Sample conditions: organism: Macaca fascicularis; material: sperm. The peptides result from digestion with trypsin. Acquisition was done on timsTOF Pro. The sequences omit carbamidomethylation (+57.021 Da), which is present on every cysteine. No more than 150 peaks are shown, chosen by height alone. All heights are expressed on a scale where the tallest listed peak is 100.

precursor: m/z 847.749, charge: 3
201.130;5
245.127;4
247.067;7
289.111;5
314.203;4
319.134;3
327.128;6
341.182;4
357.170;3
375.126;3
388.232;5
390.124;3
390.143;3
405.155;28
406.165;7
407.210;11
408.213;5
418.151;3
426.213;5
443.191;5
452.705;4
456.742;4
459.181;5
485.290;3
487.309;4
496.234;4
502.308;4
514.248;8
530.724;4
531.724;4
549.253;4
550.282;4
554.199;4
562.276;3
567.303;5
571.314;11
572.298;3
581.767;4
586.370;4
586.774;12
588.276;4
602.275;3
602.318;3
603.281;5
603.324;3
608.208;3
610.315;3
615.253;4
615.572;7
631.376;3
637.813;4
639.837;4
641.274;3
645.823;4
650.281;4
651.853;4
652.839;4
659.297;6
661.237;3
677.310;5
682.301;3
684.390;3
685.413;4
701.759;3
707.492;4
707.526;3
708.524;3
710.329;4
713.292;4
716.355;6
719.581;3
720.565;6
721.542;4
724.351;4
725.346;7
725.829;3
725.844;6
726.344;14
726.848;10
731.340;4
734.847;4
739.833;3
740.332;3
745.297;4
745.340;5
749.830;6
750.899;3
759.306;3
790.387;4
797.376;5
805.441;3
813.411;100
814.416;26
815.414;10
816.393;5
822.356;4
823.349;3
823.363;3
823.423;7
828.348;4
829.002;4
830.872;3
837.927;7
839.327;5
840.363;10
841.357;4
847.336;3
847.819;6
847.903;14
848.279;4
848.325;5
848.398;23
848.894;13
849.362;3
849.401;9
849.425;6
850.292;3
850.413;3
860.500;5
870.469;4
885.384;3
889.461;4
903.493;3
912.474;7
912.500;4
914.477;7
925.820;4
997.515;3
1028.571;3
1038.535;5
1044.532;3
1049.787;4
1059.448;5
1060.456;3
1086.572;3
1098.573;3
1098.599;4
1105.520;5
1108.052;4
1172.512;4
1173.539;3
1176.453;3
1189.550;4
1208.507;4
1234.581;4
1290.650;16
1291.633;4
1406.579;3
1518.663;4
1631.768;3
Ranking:
#1 YYPTDSIPEYSSILVPNVDNVR (0.80)
Identified fragments:
314.203 int. SIL
327.128 b2+
388.232 y3+
406.165 b3-H2O+
407.210 y7++
456.742 y8++
514.248 int. PTDSI
602.318 y5+
677.310 int. PEYSSI
716.355 y6+
813.411 y7+
814.416 y7+ M+1
815.414 y7+ M+2
822.356 b7-H2O+
823.363 b7-H2O+ M+1
840.363 b7+
912.500 y8+
1108.052 y20++